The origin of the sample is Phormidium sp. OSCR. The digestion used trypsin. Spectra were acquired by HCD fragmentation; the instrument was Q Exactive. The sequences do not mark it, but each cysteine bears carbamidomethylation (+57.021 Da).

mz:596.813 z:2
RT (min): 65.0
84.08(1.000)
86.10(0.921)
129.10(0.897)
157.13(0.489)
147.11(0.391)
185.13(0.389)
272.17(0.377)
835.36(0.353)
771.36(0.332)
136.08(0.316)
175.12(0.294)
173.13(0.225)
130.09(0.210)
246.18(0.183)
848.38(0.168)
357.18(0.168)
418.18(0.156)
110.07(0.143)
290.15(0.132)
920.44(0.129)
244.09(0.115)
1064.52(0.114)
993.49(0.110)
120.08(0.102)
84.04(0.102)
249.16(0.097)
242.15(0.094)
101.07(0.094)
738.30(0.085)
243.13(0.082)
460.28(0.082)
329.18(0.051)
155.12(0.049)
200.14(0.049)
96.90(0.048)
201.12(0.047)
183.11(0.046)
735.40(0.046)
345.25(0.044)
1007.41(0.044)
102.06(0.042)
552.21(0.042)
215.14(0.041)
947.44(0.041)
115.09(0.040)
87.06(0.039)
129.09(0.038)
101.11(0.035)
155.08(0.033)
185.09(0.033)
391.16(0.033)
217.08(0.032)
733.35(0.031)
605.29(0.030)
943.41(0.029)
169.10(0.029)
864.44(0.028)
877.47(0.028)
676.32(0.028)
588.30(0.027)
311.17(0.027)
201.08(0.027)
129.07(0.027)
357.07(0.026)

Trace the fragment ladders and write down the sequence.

The precursor ion (m/z 596.813, charge 2+) has a neutral mass of 1191.611 Da.

The y ladder begins at 19.018 (water plus a proton) and is read from the C-terminus:
y1 147.11: +128.09 = K
y2 246.18: +99.07 = V
y3 345.25: +99.07 = V
y4 460.28: +115.03 = D
y6 735.40: +275.12 = maybe F + Q, or K + M(+15.99); order not shown
y7 864.44: +129.04 = E
y8 993.49: +129.05 = E
y9 1064.52: +71.03 = A
Gap between the last y ion and the whole peptide (MH+): 128.10 = K

b series, N-terminal residue first, counted from a proton (1.007):
b2 200.14: +199.13 = maybe A + K; order not shown
b3 329.18: +129.04 = E
b5 605.29: +276.11 = maybe E + F; order not shown
b6 733.35: +128.06 = Q
b7 848.38: +115.03 = D
b8 947.44: +99.06 = V
Last b ion to whole peptide (MH+, less water): 227.17 = maybe K + V; order not shown

From b 605.29, y 735.40 and the neutral mass: 147.06 = F

So the match is KAEEFQDVVK, and its mass works out to 1191.614 Da.

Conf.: firm
Fragment assignments: 84.04 (imm E-H2O), 84.08 (imm K-NH3), 101.07 (imm Q), 101.11 (a1), 102.06 (imm E), 120.08 (imm F), 129.10 (y1-H2O), 130.09 (y1-NH3), 147.11 (y1), 183.11 (b2-NH3), 200.14 (b2), 246.18 (y2), 311.17 (b3-H2O), 329.18 (b3), 345.25 (y3), 460.28 (y4), 588.30 (precursor-NH3++), 605.29 (b5), 733.35 (b6), 735.40 (y6), 848.38 (b7), 864.44 (y7), 947.44 (b8), 993.49 (y8), 1064.52 (y9)